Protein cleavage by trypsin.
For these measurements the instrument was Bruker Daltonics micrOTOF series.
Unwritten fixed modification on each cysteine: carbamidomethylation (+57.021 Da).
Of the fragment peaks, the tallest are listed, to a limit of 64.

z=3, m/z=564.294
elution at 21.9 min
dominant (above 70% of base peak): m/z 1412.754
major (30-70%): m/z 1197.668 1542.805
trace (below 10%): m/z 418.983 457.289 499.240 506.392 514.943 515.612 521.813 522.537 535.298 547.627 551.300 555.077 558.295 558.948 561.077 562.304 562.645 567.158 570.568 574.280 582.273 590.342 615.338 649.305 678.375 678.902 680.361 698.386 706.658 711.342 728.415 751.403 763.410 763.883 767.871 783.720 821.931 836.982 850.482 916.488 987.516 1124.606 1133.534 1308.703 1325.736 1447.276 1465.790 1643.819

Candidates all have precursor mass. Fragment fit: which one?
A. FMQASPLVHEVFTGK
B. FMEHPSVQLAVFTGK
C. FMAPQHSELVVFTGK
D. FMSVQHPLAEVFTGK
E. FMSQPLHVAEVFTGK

E, namely FMSQPLHVAEVFTGK.

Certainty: 99%
Marked peaks: y6 = 680.361 | y7 = 751.403 | y8 = 850.482 | y9 = 987.516 | y11 = 1197.668 | y12 = 1325.736 | y13 = 1412.754 | y12-NH3 = 1308.703 | y14-H2O++ = 763.410 | b14-H2O++ = 763.883 | precursor-H2O+++ = 558.295